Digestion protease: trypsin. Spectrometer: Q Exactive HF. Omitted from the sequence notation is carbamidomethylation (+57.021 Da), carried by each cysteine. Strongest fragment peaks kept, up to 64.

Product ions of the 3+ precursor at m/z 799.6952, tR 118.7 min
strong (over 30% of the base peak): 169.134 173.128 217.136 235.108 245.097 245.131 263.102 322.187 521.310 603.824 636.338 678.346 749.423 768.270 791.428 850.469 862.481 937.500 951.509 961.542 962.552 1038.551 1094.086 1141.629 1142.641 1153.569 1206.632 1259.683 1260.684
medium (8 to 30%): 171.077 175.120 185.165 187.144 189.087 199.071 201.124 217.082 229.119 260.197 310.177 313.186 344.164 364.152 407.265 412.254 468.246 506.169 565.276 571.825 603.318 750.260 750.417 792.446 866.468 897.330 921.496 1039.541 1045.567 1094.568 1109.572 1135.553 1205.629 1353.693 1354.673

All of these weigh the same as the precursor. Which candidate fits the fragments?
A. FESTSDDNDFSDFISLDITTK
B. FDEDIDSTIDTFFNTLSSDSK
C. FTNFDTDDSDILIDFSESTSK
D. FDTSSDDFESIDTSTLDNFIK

The peptide is FDTSSDDFESIDTSTLDNFIK (D).

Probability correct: 0.99
Fragment ions:
* 260.197 = y2
* 407.265 = y3
* 521.310 = y4
* 636.338 = y5
* 749.423 = y6
* 850.469 = y7
* 937.500 = y8
* 1038.551 = y9
* 1153.569 = y10
* 1353.693 = y12
* 263.102 = b2
* 364.152 = b3
* 768.270 = b7
* 1135.553 = y10-H2O
* 245.097 = b2-H2O
* 750.260 = b7-H2O
* 897.330 = b8-H2O
* 235.108 = a2